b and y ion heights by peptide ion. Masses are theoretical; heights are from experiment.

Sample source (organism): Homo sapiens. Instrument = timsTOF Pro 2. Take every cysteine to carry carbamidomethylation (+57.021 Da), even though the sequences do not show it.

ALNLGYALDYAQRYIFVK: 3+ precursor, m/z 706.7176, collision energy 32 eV
1. 299.171 372 b3
2. 506.334 519 y4
3. 594.332 490 y9++
4. 708.388 598 y11++
5. 743.906 676 y12++
6. 806.910 206 b14++
7. 825.438 999 y13++
8. 853.949 588 y14++
9. 863.452 264 b15++
10. 910.491 685 y15++
11. 967.512 823 y16++
12. 1024.594 108 y8
13. 1094.552 108 b10
14. 1187.657 98 y9
15. 1302.684 235 y10
16. 1486.805 431 y12

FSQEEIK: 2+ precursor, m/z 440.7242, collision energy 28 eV
1. 260.197 516 y2
2. 389.239 463 y3
3. 518.282 780 y4
4. 621.251 496 b5
5. 646.341 331 y5
6. 733.373 999 y6

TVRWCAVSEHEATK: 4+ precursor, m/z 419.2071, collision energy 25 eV
1. 293.153 660 y5++
2. 357.224 339 b3
3. 401.190 776 y7++
4. 448.240 606 y4
5. 450.725 740 y8++
6. 543.304 116 b4
7. 585.299 794 y5
8. 613.790 490 b10++
9. 703.334 401 b5
10. 714.342 562 y6
11. 774.372 419 b6
12. 801.374 999 y7
13. 900.442 232 y8
14. 960.472 419 b8
15. 971.479 205 y9

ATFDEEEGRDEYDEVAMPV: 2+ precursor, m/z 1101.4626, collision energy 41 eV
1. 215.139 749 y2
2. 346.180 803 y3
3. 417.217 293 y4
4. 435.187 999 b4
5. 645.328 456 y6
6. 693.273 597 b6
7. 760.355 293 y7
8. 822.315 250 b7
9. 923.418 261 y8
10. 1279.507 565 b11
11. 1323.589 250 y11
12. 1380.610 304 y12
13. 1557.598 326 b13
14. 1686.640 695 b14

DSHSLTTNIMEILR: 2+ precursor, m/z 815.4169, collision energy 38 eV
1. 340.125 792 b3
2. 401.287 528 y3
3. 427.157 631 b4
4. 530.330 424 y4
5. 540.241 603 b5
6. 641.289 528 b6
7. 661.370 94 y5
8. 742.337 386 b7
9. 774.454 509 y6
10. 856.380 396 b8
11. 888.497 94 y7
12. 989.545 424 y8
13. 1090.593 481 y9
14. 1203.677 999 y10
15. 1290.709 415 y11
16. 1342.631 104 b12

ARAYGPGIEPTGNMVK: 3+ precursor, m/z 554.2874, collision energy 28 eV
1. 308.664 197 b6++
2. 337.174 33 b7++
3. 373.697 166 y7++
4. 377.222 200 y3
5. 458.238 230 b9++
6. 462.246 164 b4
7. 491.265 122 y4
8. 519.267 272 b5
9. 548.286 180 y5
10. 616.320 169 b6
11. 649.334 278 y6
12. 673.342 999 b7
13. 746.387 347 y7
14. 786.426 241 b8
15. 875.429 142 y8
16. 915.468 130 b9
17. 988.513 28 y9
18. 1045.535 128 y10

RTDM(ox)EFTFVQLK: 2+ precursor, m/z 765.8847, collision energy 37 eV
1. 260.197 693 y2
2. 373.183 549 b3
3. 388.255 657 y3
4. 487.324 387 y4
5. 520.218 999 b4
6. 634.392 225 y5
7. 649.261 342 b5
8. 735.440 315 y6
9. 796.329 486 b6
10. 897.377 585 b7
11. 1044.446 990 b8
12. 1143.514 486 b9
13. 1158.586 576 y9
14. 1271.573 999 b10
15. 1273.613 117 y10
16. 1384.657 243 b11

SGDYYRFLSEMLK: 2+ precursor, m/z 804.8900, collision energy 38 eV
1. 391.237 709 y3
2. 423.151 999 b4
3. 607.312 732 y5
4. 720.396 465 y6
5. 1002.468 546 b8
6. 1089.500 407 b9
7. 1218.543 662 b10
8. 1349.583 593 b11
9. 1462.667 755 b12

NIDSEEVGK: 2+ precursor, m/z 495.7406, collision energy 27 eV
1. 303.203 214 y3
2. 343.161 226 b3
3. 432.245 202 y4
4. 561.288 220 y5
5. 648.320 376 y6
6. 763.347 999 y7
7. 787.347 70 b7
8. 876.431 254 y8

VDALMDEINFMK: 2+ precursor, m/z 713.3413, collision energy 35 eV
1. 215.103 173 b2
2. 278.153 86 y2
3. 286.140 515 b3
4. 399.224 397 b4
5. 425.222 147 y3
6. 530.264 58 b5
7. 539.265 368 y4
8. 645.291 35 b6
9. 652.349 257 y5
10. 774.334 68 b7
11. 781.391 285 y6
12. 887.418 121 b8
13. 896.418 856 y7
14. 1001.461 74 b9
15. 1027.459 999 y8
16. 1140.543 158 y9
17. 1148.529 20 b10
18. 1211.580 126 y10
19. 1279.570 10 b11
20. 1326.607 151 y11

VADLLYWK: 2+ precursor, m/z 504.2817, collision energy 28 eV
1. 286.140 612 b3
2. 333.192 396 y2
3. 496.255 474 y3
4. 512.308 500 b5
5. 609.340 766 y4
6. 722.424 603 y5
7. 837.451 999 y6
8. 861.451 560 b7
9. 908.488 784 y7

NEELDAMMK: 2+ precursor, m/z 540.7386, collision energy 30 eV
1. 278.153 484 y2
2. 373.135 414 b3
3. 409.194 500 y3
4. 480.231 999 y4
5. 595.258 523 y5
6. 601.246 320 b5
7. 708.342 718 y6
8. 837.384 570 y7
9. 966.427 156 y8

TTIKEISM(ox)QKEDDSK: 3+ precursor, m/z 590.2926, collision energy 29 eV
1. 234.145 999 y2
2. 349.172 460 y3
3. 464.199 406 y4
4. 542.235 554 y9++
5. 573.324 390 b5
6. 593.241 866 y5
7. 598.777 406 y10++
8. 663.298 492 y11++
9. 686.408 437 b6
10. 710.853 679 b12++
11. 721.336 453 y6
12. 727.346 492 y12++
13. 768.367 640 b13++
14. 773.440 437 b7
15. 783.888 578 y13++
16. 849.395 406 y7
17. 920.476 866 b8
18. 996.430 460 y8
19. 1048.534 172 b9
20. 1083.462 398 y9